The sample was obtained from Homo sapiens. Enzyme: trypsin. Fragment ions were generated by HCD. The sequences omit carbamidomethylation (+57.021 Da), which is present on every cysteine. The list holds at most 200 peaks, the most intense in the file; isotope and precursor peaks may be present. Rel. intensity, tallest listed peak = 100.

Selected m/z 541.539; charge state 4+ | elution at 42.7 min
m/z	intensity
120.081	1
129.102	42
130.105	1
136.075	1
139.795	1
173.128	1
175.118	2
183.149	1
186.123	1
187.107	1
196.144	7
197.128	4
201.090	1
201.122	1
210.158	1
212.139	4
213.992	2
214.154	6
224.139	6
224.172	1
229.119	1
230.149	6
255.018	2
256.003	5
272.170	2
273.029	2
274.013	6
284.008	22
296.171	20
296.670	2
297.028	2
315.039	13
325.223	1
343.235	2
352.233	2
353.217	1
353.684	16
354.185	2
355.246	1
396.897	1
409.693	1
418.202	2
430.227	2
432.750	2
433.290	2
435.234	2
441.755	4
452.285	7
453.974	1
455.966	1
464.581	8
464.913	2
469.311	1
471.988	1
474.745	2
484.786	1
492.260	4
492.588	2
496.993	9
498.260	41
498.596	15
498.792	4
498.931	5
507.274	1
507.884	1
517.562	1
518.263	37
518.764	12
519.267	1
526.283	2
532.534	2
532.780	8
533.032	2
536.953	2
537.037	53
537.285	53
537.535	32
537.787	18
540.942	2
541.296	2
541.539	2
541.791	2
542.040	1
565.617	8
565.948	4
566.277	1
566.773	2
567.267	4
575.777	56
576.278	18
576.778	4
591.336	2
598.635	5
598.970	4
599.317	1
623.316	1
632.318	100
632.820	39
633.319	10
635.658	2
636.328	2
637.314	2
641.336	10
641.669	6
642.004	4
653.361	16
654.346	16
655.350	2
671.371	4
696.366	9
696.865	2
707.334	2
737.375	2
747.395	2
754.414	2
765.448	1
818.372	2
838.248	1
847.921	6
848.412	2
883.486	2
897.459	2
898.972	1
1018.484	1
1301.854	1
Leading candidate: QLKVSDTKIDSIEDRYPR
Confidence in the match: 99%
Other contenders: nothing close
Elemental formula: C93H155N27O32
Calculated mass: 2162.1331 Da
Share of listed intensity explained: 80%
Bond coverage: 15 of 17
Observed mass: 2162.127 Da
Peaks accounted for: 136.075 -> Imm-Y; 173.128 -> int. SI-CO; 175.118 -> y1; 187.107 -> int. VS; 201.122 -> int. SI; 212.139 -> int. TK-H2O; 214.154 -> a2; 224.139 -> b2-H2O; 229.119 -> int. ID; 230.149 -> int. TK; 272.170 -> y2; 296.171 -> y4^2; 296.670 -> y4^2 M+1; 325.223 -> int. TKI-H2O; 343.235 -> int. TKI; 352.233 -> b3-H2O; 353.217 -> b3-NH3; 353.684 -> y5^2; 354.185 -> y5^2 M+1; 409.693 -> y6-NH3^2; 418.202 -> y6^2; 430.227 -> int. KVSD; 435.234 -> y3; 441.755 -> b8-H2O^2; 452.285 -> b4-NH3; 464.581 -> y11^3; 464.913 -> y11^3 M+1; 469.311 -> b4; 474.745 -> y7^2; 498.260 -> y12^3; 498.596 -> y12^3 M+1; 498.792 -> b9-NH3^2; 498.931 -> y12^3 M+2; 518.263 -> y8^2; 518.764 -> y8^2 M+1; 519.267 -> y8^2 M+2; 537.037 -> precursor-H2O^4; 537.285 -> precursor-NH3^4; 537.535 -> precursor-NH3^4 M+1; 537.787 -> precursor-NH3^4 M+2; 541.539 -> precursor^4; 541.791 -> precursor^4 M+1; 542.040 -> precursor^4 M+2; 565.617 -> y14^3; 565.948 -> y14^3 M+1; 566.277 -> y14^3 M+2; 566.773 -> y9-H2O^2; 567.267 -> y9-NH3^2; 575.777 -> y9^2; 576.278 -> y9^2 M+1; 576.778 -> y9^2 M+2; 591.336 -> y4; 598.635 -> y15^3; 598.970 -> y15^3 M+1; 623.316 -> y10-H2O^2; 632.318 -> y10^2; 632.820 -> y10^2 M+1; 633.319 -> y10^2 M+2; 641.336 -> y16^3; 641.669 -> y16^3 M+1; 642.004 -> y16^3 M+2; 653.361 -> b6-H2O; 654.346 -> b6-NH3; 655.350 -> b6-NH3 M+1; 671.371 -> b6; 696.366 -> y11^2; 696.865 -> y11^2 M+1; 754.414 -> b7-H2O; 818.372 -> y6-NH3; 847.921 -> y14^2; 883.486 -> b8-NH3; 897.459 -> y15^2; 1018.484 -> y8-NH3